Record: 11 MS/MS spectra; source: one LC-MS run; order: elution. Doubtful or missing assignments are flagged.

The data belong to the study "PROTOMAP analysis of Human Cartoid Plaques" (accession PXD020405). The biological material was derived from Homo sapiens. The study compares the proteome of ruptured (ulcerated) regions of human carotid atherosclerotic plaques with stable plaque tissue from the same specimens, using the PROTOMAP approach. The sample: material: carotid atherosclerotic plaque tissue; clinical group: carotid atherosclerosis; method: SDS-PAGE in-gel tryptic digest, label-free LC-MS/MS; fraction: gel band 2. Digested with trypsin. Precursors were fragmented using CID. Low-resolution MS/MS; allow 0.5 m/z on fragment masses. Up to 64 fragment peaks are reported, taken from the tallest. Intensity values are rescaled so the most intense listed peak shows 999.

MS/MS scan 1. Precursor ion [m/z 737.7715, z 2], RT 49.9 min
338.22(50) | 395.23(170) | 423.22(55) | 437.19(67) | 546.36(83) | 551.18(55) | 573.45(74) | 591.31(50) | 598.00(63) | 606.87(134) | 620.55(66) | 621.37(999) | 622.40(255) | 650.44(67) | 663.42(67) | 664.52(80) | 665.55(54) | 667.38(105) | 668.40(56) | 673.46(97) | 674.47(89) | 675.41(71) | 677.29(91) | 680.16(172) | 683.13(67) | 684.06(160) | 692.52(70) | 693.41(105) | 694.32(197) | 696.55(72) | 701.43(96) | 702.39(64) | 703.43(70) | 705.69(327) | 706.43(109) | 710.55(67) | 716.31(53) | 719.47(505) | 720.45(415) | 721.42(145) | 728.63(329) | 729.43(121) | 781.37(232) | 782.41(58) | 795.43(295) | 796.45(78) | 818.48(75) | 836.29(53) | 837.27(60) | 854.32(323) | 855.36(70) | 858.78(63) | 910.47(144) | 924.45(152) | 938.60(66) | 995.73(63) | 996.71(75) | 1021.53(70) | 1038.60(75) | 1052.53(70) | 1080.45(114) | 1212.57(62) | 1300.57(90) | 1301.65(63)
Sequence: M[Oxidation]DC[Carbamidomethyl]QEC[Propionamide]PEGYR (prob. 90%)
Modifications: oxidation on M1, carbamidomethylation on C3 and propionamide on C6
Backbone bonds with an ion: 9 of 10
Source protein: Filamin-A (FLNA, P21333)
Explained peaks:
338.22(50) y2 | 395.23(170) y3 | 423.22(55) b3 | 437.19(67) unknown | 546.36(83) unknown | 551.18(55) b4 | 573.45(74) unknown | 591.31(50) unknown | 598.00(63) unknown | 606.87(134) y9²⁺ | 620.55(66) unknown | 621.37(999) y5 | 622.40(255) y5 isotope | 650.44(67) unknown | 663.42(67) unknown | 664.52(80) y10²⁺ | 665.55(54) unknown | 667.38(105) unknown | 668.40(56) unknown | 673.46(97) unknown | 674.47(89) unknown | 675.41(71) unknown | 677.29(91) unknown | 680.16(172) b5 | 683.13(67) unknown | 684.06(160) unknown | 692.52(70) unknown | 693.41(105) unknown | 694.32(197) unknown | 696.55(72) unknown | 701.43(96) unknown | 702.39(64) unknown | 703.43(70) unknown | 705.69(327) unknown | 706.43(109) unknown | 710.55(67) unknown | 716.31(53) unknown | 719.47(505) unknown | 720.45(415) unknown | 721.42(145) unknown | 728.63(329) precursor-H2O²⁺ | 729.43(121) unknown | 781.37(232) unknown | 782.41(58) unknown | 795.43(295) y6 | 796.45(78) y6 isotope | 818.48(75) unknown | 836.29(53) b6-H2O | 837.27(60) b6-NH3 | 854.32(323) b6 | 855.36(70) b6 isotope | 858.78(63) unknown | 910.47(144) unknown | 924.45(152) y7 | 938.60(66) unknown | 995.73(63) unknown | 996.71(75) unknown | 1021.53(70) unknown | 1038.60(75) unknown | 1052.53(70) y8 | 1080.45(114) b8 | 1212.57(62) y9 | 1300.57(90) b10 | 1301.65(63) b10 isotope

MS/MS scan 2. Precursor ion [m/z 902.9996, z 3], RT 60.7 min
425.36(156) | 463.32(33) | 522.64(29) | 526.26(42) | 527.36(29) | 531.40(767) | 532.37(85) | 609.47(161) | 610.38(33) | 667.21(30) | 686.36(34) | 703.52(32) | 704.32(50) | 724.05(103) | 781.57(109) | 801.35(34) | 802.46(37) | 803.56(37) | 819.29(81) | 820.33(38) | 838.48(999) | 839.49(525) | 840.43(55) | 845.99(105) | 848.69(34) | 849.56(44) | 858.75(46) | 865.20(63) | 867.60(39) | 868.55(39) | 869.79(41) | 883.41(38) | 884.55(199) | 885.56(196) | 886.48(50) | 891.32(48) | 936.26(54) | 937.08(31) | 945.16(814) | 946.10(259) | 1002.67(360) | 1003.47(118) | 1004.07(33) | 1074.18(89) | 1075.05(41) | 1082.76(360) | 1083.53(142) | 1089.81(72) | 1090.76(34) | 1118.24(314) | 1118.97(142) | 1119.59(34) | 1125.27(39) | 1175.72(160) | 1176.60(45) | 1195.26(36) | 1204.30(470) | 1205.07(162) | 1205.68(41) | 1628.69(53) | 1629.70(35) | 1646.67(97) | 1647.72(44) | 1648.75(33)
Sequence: DGQGDAC[Carbamidomethyl]DPDDDNDGVPDDRDNC[Propionamide]R (prob. 70%)
Explained peaks:
425.36(156) y6²⁺ | 463.32(33) y3 | 522.64(29) unknown | 526.26(42) b6-H2O | 527.36(29) unknown | 531.40(767) y8²⁺ | 532.37(85) unknown | 609.47(161) y10²⁺ | 610.38(33) unknown | 667.21(30) unknown | 686.36(34) b7-H2O | 703.52(32) unknown | 704.32(50) b7 | 724.05(103) y12²⁺ | 781.57(109) y13²⁺ | 801.35(34) b8-H2O | 802.46(37) unknown | 803.56(37) unknown | 819.29(81) b8 | 820.33(38) b8 isotope | 838.48(999) y14²⁺ | 839.49(525) unknown | 840.43(55) unknown | 845.99(105) y22³⁺ | 848.69(34) unknown | 849.56(44) unknown | 858.75(46) unknown | 865.20(63) unknown | 867.60(39) unknown | 868.55(39) unknown | 869.79(41) unknown | 883.41(38) unknown | 884.55(199) unknown | 885.56(196) unknown | 886.48(50) unknown | 891.32(48) unknown | 936.26(54) unknown | 937.08(31) unknown | 945.16(814) y16²⁺ | 946.10(259) unknown | 1002.67(360) y17²⁺ | 1003.47(118) unknown | 1004.07(33) unknown | 1074.18(89) unknown | 1075.05(41) unknown | 1082.76(360) y18²⁺ | 1083.53(142) unknown | 1089.81(72) unknown | 1090.76(34) unknown | 1118.24(314) y19²⁺ | 1118.97(142) unknown | 1119.59(34) unknown | 1125.27(39) unknown | 1175.72(160) y20²⁺ | 1176.60(45) unknown | 1195.26(36) unknown | 1204.30(470) y21²⁺ | 1205.07(162) unknown | 1205.68(41) unknown | 1628.69(53) unknown | 1629.70(35) unknown | 1646.67(97) b16 | 1647.72(44) b16 isotope | 1648.75(33) unknown

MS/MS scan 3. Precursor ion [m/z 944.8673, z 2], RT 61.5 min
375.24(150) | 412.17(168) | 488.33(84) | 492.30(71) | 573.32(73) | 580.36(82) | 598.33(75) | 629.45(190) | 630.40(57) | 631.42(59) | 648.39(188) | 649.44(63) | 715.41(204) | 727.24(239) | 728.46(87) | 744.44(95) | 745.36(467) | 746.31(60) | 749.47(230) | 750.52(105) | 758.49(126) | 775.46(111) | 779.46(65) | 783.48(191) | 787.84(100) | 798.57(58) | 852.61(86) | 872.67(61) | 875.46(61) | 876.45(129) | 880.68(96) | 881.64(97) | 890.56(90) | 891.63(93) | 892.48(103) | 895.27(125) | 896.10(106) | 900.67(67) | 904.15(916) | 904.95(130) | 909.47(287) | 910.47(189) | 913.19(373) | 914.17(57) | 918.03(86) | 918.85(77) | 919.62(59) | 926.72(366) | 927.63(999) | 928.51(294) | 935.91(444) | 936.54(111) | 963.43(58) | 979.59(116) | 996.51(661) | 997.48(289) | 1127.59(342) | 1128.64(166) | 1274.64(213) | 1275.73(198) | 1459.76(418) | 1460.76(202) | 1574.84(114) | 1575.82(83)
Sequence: QGEN[Deamidated]GQM[Oxidation]MSC[Carbamidomethyl]TC[Carbamidomethyl]LGNGK (prob. 70%); alternatively QGENGQ[Deamidated]M[Oxidation]MSC[Carbamidomethyl]TC[Carbamidomethyl]LGNGK (prob. 20%)
The site of the modification is ambiguous.
Source protein: Fibronectin (FN1, P02751)
Explained peaks (first sequence):
375.24(150) y4 | 412.17(168) b4-H2O | 488.33(84) y5 | 492.30(71) unknown | 573.32(73) unknown | 580.36(82) unknown | 598.33(75) b6-NH3 | 629.45(190) unknown | 630.40(57) unknown | 631.42(59) y6-NH3 | 648.39(188) y6 | 649.44(63) y6 isotope | 715.41(204) unknown | 727.24(239) unknown | 728.46(87) unknown | 744.44(95) b7-H2O | 745.36(467) b7-NH3 | 746.31(60) b7-NH3 isotope | 749.47(230) y7 | 750.52(105) y7 isotope | 758.49(126) unknown | 775.46(111) unknown | 779.46(65) unknown | 783.48(191) unknown | 787.84(100) y14²⁺ | 798.57(58) unknown | 852.61(86) y15²⁺ | 872.67(61) unknown | 875.46(61) b8-H2O | 876.45(129) b8-NH3 | 880.68(96) unknown | 881.64(97) unknown | 890.56(90) unknown | 891.63(93) unknown | 892.48(103) y8-NH3 | 895.27(125) unknown | 896.10(106) unknown | 900.67(67) unknown | 904.15(916) unknown | 904.95(130) unknown | 909.47(287) y8 | 910.47(189) y8 isotope | 913.19(373) unknown | 914.17(57) unknown | 918.03(86) unknown | 918.85(77) unknown | 919.62(59) unknown | 926.72(366) unknown | 927.63(999) unknown | 928.51(294) unknown | 935.91(444) precursor-H2O²⁺ | 936.54(111) unknown | 963.43(58) b9-NH3 | 979.59(116) unknown | 996.51(661) y9 | 997.48(289) y9 isotope | 1127.59(342) y10 | 1128.64(166) y10 isotope | 1274.64(213) y11 | 1275.73(198) y11 isotope | 1459.76(418) y13 | 1460.76(202) y13 isotope | 1574.84(114) y14 | 1575.82(83) y14 isotope

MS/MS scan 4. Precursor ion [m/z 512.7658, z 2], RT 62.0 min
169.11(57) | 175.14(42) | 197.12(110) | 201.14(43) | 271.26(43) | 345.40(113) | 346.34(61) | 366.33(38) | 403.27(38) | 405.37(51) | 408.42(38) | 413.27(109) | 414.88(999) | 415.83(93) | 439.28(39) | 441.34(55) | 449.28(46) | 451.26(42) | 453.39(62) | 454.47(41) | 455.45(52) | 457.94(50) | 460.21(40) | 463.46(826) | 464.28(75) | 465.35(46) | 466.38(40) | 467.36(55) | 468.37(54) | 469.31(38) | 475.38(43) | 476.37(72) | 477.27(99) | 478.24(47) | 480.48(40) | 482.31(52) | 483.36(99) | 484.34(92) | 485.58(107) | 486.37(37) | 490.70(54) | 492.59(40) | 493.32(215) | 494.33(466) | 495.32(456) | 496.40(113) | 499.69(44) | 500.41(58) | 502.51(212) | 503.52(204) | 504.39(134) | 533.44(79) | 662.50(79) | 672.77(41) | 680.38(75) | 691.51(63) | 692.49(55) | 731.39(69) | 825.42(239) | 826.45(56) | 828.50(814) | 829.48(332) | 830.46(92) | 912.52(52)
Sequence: VPPPC[Propionamide]DLGR (prob. 70%)
Explained peaks:
169.11(57) a2 | 175.14(42) y1 | 197.12(110) b2 | 201.14(43) unknown | 271.26(43) unknown | 345.40(113) y3 | 346.34(61) unknown | 366.33(38) unknown | 403.27(38) unknown | 405.37(51) unknown | 408.42(38) unknown | 413.27(109) unknown | 414.88(999) y7²⁺ | 415.83(93) unknown | 439.28(39) unknown | 441.34(55) unknown | 449.28(46) unknown | 451.26(42) unknown | 453.39(62) unknown | 454.47(41) unknown | 455.45(52) unknown | 457.94(50) unknown | 460.21(40) y4 | 463.46(826) y8²⁺ | 464.28(75) unknown | 465.35(46) unknown | 466.38(40) unknown | 467.36(55) unknown | 468.37(54) unknown | 469.31(38) unknown | 475.38(43) unknown | 476.37(72) unknown | 477.27(99) unknown | 478.24(47) unknown | 480.48(40) unknown | 482.31(52) unknown | 483.36(99) unknown | 484.34(92) unknown | 485.58(107) unknown | 486.37(37) unknown | 490.70(54) unknown | 492.59(40) unknown | 493.32(215) unknown | 494.33(466) unknown | 495.32(456) unknown | 496.40(113) unknown | 499.69(44) unknown | 500.41(58) unknown | 502.51(212) unknown | 503.52(204) unknown | 504.39(134) unknown | 533.44(79) unknown | 662.50(79) b6-H2O | 672.77(41) unknown | 680.38(75) b6 | 691.51(63) unknown | 692.49(55) unknown | 731.39(69) y6 | 825.42(239) unknown | 826.45(56) unknown | 828.50(814) y7 | 829.48(332) y7 isotope | 830.46(92) unknown | 912.52(52) unknown

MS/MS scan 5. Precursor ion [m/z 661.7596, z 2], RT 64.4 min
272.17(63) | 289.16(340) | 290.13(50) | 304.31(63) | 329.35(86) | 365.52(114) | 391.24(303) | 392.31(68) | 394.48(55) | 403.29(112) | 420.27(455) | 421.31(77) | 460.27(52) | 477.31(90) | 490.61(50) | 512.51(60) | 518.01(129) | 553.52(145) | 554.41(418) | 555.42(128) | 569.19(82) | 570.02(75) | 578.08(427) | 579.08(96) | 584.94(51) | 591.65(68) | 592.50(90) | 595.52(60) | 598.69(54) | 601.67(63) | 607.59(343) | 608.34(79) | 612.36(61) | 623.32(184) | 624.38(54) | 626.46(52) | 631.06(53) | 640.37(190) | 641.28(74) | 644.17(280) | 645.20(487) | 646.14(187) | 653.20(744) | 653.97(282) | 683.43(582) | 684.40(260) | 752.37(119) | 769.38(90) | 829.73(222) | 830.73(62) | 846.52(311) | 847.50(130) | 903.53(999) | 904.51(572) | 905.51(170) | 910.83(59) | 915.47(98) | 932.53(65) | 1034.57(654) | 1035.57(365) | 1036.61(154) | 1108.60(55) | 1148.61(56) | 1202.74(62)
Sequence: C[Propionamide]NMGYEYSER (prob. 75%)
Explained peaks:
272.17(63) b2-NH3 | 289.16(340) b2 | 290.13(50) unknown | 304.31(63) y2 | 329.35(86) unknown | 365.52(114) unknown | 391.24(303) y3 | 392.31(68) unknown | 394.48(55) unknown | 403.29(112) b3-NH3 | 420.27(455) b3 | 421.31(77) b3 isotope | 460.27(52) b4-NH3 | 477.31(90) b4 | 490.61(50) unknown | 512.51(60) unknown | 518.01(129) y8²⁺ | 553.52(145) unknown | 554.41(418) y4 | 555.42(128) y4 isotope | 569.19(82) unknown | 570.02(75) unknown | 578.08(427) unknown | 579.08(96) unknown | 584.94(51) unknown | 591.65(68) unknown | 592.50(90) unknown | 595.52(60) unknown | 598.69(54) unknown | 601.67(63) unknown | 607.59(343) unknown | 608.34(79) unknown | 612.36(61) a5 | 623.32(184) b5-NH3 | 624.38(54) b5-NH3 isotope | 626.46(52) unknown | 631.06(53) unknown | 640.37(190) b5 | 641.28(74) b5 isotope | 644.17(280) unknown | 645.20(487) unknown | 646.14(187) unknown | 653.20(744) precursor-H2O²⁺ | 653.97(282) unknown | 683.43(582) y5 | 684.40(260) y5 isotope | 752.37(119) b6-NH3 | 769.38(90) b6 | 829.73(222) unknown | 830.73(62) unknown | 846.52(311) y6 | 847.50(130) y6 isotope | 903.53(999) y7 | 904.51(572) y7 isotope | 905.51(170) unknown | 910.83(59) unknown | 915.47(98) b7-NH3 | 932.53(65) b7 | 1034.57(654) y8 | 1035.57(365) y8 isotope | 1036.61(154) unknown | 1108.60(55) unknown | 1148.61(56) unknown | 1202.74(62) unknown

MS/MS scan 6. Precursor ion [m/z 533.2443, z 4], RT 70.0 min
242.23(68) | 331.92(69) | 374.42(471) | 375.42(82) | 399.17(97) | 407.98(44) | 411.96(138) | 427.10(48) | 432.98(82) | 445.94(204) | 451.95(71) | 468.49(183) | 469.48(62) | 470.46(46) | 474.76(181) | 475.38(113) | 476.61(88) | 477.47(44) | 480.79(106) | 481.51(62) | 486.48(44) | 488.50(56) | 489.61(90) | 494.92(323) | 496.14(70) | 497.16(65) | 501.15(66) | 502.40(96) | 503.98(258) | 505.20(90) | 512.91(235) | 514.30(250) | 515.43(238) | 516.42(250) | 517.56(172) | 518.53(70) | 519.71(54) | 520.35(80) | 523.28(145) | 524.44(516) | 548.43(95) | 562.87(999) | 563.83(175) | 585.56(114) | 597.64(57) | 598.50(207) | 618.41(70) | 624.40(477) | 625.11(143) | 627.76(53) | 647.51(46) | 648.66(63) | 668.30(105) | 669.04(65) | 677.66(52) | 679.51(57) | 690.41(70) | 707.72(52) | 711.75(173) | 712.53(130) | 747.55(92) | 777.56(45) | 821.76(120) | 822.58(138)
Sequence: LKVEGYSGTAGDSM[Oxidation]AYHN[Deamidated]GR (prob. 85%)
Modifications: oxidation on M14 and deamidation on N18
Backbone bonds with an ion: 5 of 19
Source protein: Tenascin (TNC, P24821)
Explained peaks:
242.23(68) b2 | 331.92(69) unknown | 374.42(471) unknown | 375.42(82) unknown | 399.17(97) unknown | 407.98(44) unknown | 411.96(138) unknown | 427.10(48) unknown | 432.98(82) unknown | 445.94(204) unknown | 451.95(71) unknown | 468.49(183) b9²⁺ | 469.48(62) unknown | 470.46(46) unknown | 474.76(181) unknown | 475.38(113) unknown | 476.61(88) unknown | 477.47(44) unknown | 480.79(106) unknown | 481.51(62) unknown | 486.48(44) unknown | 488.50(56) unknown | 489.61(90) unknown | 494.92(323) b10-H2O²⁺ | 496.14(70) unknown | 497.16(65) unknown | 501.15(66) unknown | 502.40(96) unknown | 503.98(258) b10²⁺ | 505.20(90) unknown | 512.91(235) unknown | 514.30(250) unknown | 515.43(238) unknown | 516.42(250) unknown | 517.56(172) unknown | 518.53(70) unknown | 519.71(54) unknown | 520.35(80) unknown | 523.28(145) b11-H2O²⁺ | 524.44(516) unknown | 548.43(95) unknown | 562.87(999) y10²⁺ | 563.83(175) unknown | 585.56(114) unknown | 597.64(57) unknown | 598.50(207) y11²⁺ | 618.41(70) unknown | 624.40(477) b13-H2O²⁺ or y18-H2O³⁺ | 625.11(143) unknown | 627.76(53) unknown | 647.51(46) unknown | 648.66(63) unknown | 668.30(105) unknown | 669.04(65) unknown | 677.66(52) unknown | 679.51(57) unknown | 690.41(70) b6 | 707.72(52) unknown | 711.75(173) unknown | 712.53(130) unknown | 747.55(92) unknown | 777.56(45) b7 | 821.76(120) unknown | 822.58(138) unknown

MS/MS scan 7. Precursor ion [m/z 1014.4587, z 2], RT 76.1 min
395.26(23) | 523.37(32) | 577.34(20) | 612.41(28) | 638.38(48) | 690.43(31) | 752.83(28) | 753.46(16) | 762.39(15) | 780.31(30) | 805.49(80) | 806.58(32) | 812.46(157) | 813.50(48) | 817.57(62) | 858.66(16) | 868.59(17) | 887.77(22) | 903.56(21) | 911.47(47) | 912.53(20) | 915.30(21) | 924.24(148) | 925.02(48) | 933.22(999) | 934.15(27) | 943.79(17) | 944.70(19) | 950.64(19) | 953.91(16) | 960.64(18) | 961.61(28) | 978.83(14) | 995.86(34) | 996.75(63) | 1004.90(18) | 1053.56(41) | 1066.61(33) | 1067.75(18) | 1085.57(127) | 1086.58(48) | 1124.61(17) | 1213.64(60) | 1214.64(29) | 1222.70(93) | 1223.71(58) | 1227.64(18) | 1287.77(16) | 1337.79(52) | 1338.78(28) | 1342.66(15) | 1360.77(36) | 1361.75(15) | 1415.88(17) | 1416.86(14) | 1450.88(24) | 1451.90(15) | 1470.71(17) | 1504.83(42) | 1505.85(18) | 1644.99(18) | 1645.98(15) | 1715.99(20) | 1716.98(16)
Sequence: unknown

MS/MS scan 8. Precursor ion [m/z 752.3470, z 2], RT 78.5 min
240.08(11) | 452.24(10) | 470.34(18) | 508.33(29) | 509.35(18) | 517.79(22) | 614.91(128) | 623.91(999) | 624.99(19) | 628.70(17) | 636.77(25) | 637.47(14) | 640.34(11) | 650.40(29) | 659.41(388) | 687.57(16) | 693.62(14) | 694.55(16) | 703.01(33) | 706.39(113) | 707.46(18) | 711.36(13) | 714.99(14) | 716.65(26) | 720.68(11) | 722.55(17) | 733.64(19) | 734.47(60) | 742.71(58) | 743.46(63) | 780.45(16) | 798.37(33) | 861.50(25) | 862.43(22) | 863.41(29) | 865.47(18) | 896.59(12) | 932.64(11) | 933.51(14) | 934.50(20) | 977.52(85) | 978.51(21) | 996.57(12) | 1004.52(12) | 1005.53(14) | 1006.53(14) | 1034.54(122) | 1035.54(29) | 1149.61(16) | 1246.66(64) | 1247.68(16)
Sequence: VSAPDGPC[Propionamide]PTGFER (prob. 65%)
Explained peaks:
240.08(11) unknown | 452.24(10) unknown | 470.34(18) unknown | 508.33(29) y4 | 509.35(18) unknown | 517.79(22) y9²⁺ | 614.91(128) y11-H2O²⁺ | 623.91(999) y11²⁺ | 624.99(19) unknown | 628.70(17) unknown | 636.77(25) unknown | 637.47(14) unknown | 640.34(11) unknown | 650.40(29) y12-H2O²⁺ | 659.41(388) y12²⁺ | 687.57(16) unknown | 693.62(14) unknown | 694.55(16) unknown | 703.01(33) y13²⁺ | 706.39(113) y6 | 707.46(18) y6 isotope | 711.36(13) unknown | 714.99(14) unknown | 716.65(26) unknown | 720.68(11) unknown | 722.55(17) unknown | 733.64(19) unknown | 734.47(60) unknown | 742.71(58) unknown | 743.46(63) precursor-H2O²⁺ | 780.45(16) unknown | 798.37(33) b8 | 861.50(25) unknown | 862.43(22) unknown | 863.41(29) y7-NH3 | 865.47(18) unknown | 896.59(12) unknown | 932.64(11) unknown | 933.51(14) unknown | 934.50(20) unknown | 977.52(85) y8 | 978.51(21) unknown | 996.57(12) unknown | 1004.52(12) unknown | 1005.53(14) unknown | 1006.53(14) unknown | 1034.54(122) y9 | 1035.54(29) unknown | 1149.61(16) unknown | 1246.66(64) y11 | 1247.68(16) y11 isotope

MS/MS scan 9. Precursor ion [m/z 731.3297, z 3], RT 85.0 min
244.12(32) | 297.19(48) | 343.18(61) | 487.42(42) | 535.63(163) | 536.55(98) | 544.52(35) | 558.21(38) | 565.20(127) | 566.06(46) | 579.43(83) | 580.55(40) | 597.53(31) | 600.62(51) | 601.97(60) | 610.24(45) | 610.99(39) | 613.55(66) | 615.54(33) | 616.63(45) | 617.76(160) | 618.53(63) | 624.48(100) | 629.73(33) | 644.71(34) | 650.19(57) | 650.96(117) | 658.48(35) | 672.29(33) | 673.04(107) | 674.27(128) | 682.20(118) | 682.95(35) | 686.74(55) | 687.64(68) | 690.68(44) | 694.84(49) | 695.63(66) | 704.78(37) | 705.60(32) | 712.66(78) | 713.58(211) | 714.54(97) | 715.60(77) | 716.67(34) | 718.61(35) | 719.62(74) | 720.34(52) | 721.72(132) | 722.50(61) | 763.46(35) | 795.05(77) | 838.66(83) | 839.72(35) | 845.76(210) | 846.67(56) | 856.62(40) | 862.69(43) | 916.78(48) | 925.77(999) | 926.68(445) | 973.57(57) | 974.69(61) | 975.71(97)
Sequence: unidentified

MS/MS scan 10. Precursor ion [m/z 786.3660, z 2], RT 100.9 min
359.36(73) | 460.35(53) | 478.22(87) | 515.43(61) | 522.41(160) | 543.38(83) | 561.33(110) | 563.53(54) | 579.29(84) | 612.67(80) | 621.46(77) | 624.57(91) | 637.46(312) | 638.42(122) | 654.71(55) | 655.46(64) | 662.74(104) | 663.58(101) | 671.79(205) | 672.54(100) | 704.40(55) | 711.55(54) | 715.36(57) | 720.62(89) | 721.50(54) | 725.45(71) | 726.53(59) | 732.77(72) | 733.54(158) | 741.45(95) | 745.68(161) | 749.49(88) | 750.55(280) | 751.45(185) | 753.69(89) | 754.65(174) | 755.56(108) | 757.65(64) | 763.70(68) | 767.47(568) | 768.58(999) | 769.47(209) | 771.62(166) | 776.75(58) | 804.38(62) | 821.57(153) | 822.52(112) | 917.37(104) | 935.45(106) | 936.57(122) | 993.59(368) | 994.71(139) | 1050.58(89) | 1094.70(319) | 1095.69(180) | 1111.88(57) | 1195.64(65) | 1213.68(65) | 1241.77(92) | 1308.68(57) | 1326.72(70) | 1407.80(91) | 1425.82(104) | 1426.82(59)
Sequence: GGN[Deamidated]TM[Oxidation]TGDAIDYLVK (prob. 95%)
Modifications: deamidation on N3 and oxidation on M5
Backbone bonds with an ion: 11 of 14
Source protein: Collagen alpha-1(XII) chain (COL12A1, Q99715)
Explained peaks:
359.36(73) y3 | 460.35(53) unknown | 478.22(87) b5 | 515.43(61) unknown | 522.41(160) y4 | 543.38(83) unknown | 561.33(110) b6-H2O | 563.53(54) unknown | 579.29(84) b6 | 612.67(80) unknown | 621.46(77) y11²⁺ | 624.57(91) unknown | 637.46(312) y5 | 638.42(122) y5 isotope | 654.71(55) unknown | 655.46(64) unknown | 662.74(104) unknown | 663.58(101) unknown | 671.79(205) unknown | 672.54(100) unknown | 704.40(55) unknown | 711.55(54) unknown | 715.36(57) unknown | 720.62(89) y13-H2O²⁺ | 721.50(54) unknown | 725.45(71) unknown | 726.53(59) unknown | 732.77(72) unknown | 733.54(158) y6-NH3 | 741.45(95) unknown | 745.68(161) unknown | 749.49(88) unknown | 750.55(280) y6 | 751.45(185) unknown | 753.69(89) unknown | 754.65(174) unknown | 755.56(108) unknown | 757.65(64) unknown | 763.70(68) unknown | 767.47(568) unknown | 768.58(999) unknown | 769.47(209) unknown | 771.62(166) unknown | 776.75(58) unknown | 804.38(62) b9-H2O | 821.57(153) y7 | 822.52(112) unknown | 917.37(104) b10-H2O | 935.45(106) b10 | 936.57(122) y8 | 993.59(368) y9 | 994.71(139) y9 isotope | 1050.58(89) b11 | 1094.70(319) y10 | 1095.69(180) y10 isotope | 1111.88(57) unknown | 1195.64(65) b12-H2O | 1213.68(65) b12 | 1241.77(92) y11 | 1308.68(57) b13-H2O | 1326.72(70) b13 | 1407.80(91) b14-H2O | 1425.82(104) b14 | 1426.82(59) b14 isotope

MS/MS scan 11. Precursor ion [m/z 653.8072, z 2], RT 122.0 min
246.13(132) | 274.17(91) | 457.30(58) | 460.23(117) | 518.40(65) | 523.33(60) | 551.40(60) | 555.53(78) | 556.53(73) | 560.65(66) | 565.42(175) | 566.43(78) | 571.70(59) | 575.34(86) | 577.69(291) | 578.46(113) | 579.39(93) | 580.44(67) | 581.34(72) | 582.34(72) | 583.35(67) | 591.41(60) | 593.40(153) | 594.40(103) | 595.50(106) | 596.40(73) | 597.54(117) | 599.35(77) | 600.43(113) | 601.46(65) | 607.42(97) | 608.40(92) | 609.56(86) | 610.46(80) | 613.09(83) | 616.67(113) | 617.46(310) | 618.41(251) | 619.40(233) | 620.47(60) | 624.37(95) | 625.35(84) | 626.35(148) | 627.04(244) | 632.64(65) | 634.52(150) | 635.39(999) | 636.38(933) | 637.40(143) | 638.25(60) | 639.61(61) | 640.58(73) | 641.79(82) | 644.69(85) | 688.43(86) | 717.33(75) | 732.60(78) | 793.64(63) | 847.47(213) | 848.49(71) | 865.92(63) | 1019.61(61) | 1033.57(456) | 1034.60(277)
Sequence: C[Propionamide]VWDLTDDLR (prob. 90%)
Modifications: propionamide on C1
Backbone bonds with an ion: 6 of 9
Source protein: Laminin subunit alpha-4 (LAMA4, Q16363)
Explained peaks:
246.13(132) a2 | 274.17(91) b2 | 457.30(58) unknown | 460.23(117) b3 | 518.40(65) y4 | 523.33(60) unknown | 551.40(60) unknown | 555.53(78) unknown | 556.53(73) unknown | 560.65(66) unknown | 565.42(175) unknown | 566.43(78) unknown | 571.70(59) unknown | 575.34(86) b4 | 577.69(291) unknown | 578.46(113) unknown | 579.39(93) unknown | 580.44(67) unknown | 581.34(72) unknown | 582.34(72) unknown | 583.35(67) unknown | 591.41(60) unknown | 593.40(153) unknown | 594.40(103) unknown | 595.50(106) unknown | 596.40(73) unknown | 597.54(117) unknown | 599.35(77) unknown | 600.43(113) unknown | 601.46(65) unknown | 607.42(97) unknown | 608.40(92) unknown | 609.56(86) unknown | 610.46(80) unknown | 613.09(83) unknown | 616.67(113) unknown | 617.46(310) unknown | 618.41(251) unknown | 619.40(233) unknown | 620.47(60) unknown | 624.37(95) unknown | 625.35(84) unknown | 626.35(148) unknown | 627.04(244) unknown | 632.64(65) unknown | 634.52(150) unknown | 635.39(999) unknown | 636.38(933) unknown | 637.40(143) unknown | 638.25(60) unknown | 639.61(61) unknown | 640.58(73) unknown | 641.79(82) unknown | 644.69(85) precursor-H2O²⁺ | 688.43(86) b5 | 717.33(75) unknown | 732.60(78) y6 | 793.64(63) unknown | 847.47(213) y7 | 848.49(71) y7 isotope | 865.92(63) unknown | 1019.61(61) b8 | 1033.57(456) y8 | 1034.60(277) y8 isotope